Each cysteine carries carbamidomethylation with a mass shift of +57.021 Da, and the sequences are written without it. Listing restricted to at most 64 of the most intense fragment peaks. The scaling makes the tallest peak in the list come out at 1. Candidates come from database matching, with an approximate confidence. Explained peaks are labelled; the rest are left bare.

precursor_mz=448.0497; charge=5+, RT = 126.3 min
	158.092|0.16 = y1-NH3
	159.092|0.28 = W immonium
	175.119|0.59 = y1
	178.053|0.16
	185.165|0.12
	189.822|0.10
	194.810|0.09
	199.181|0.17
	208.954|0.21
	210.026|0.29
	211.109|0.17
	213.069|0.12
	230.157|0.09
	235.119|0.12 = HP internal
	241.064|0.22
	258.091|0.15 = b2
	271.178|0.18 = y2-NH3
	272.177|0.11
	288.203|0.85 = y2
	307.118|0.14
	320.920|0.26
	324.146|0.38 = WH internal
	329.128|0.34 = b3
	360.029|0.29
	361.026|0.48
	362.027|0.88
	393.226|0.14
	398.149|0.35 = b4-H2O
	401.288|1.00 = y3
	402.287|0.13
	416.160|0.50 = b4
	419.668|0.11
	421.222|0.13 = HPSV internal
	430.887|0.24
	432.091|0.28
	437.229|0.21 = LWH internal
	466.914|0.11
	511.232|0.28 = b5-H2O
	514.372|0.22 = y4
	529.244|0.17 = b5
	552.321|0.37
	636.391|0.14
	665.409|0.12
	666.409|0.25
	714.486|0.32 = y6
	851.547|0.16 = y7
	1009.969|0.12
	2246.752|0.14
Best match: CPASILWHPSVHHSLLLLR
Match confidence: high
Mods: only the fixed ones | Calculated mass: 2235.2099 Da | Backbone bonds with an ion: 10 of 18 | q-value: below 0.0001 | Protein: Uncharacterized protein (LtaPh_3120300, A0A640KQ07) | Protein's organism: Leishmania tarentolae | Precursor neutral mass: 2235.212 Da | Order taken from the database: C1-P2, L6-H12, S14-L15

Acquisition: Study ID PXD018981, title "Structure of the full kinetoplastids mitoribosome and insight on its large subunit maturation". Organisms in this study: Leishmania tarentolae and Trypanosoma cruzi cruzi. The enzyme used for digestion was trypsin. Fragment spectra were generated by HCD and measured on Q Exactive.